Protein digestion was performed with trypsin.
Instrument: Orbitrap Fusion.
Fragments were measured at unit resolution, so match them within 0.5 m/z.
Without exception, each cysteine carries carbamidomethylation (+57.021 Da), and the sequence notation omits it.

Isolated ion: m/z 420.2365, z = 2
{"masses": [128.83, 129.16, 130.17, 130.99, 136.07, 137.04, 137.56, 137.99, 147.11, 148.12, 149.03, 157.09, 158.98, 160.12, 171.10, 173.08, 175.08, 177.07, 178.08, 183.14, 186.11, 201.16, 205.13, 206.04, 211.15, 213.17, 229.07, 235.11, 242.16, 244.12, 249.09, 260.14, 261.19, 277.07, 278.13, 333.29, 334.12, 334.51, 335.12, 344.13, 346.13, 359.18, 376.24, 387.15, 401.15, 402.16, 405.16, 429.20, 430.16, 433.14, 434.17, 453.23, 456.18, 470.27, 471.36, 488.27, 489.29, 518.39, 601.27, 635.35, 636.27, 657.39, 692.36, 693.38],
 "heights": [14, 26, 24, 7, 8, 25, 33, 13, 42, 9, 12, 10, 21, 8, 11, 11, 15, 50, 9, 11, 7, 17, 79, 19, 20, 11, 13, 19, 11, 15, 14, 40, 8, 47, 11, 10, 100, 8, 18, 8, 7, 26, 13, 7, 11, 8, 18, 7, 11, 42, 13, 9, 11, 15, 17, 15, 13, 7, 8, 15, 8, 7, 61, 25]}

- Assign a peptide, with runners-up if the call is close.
  #1 FGFEVIK, 99%

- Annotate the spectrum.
  y1 147.11
a2 177.07
b2 205.13
y2-H2O 242.16
y2 260.14
b3-H2O 334.12
y3 359.18
y4-H2O 470.27
y4 488.27
y5 635.35
y5 13C 636.27
y6 692.36

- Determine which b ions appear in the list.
  b2.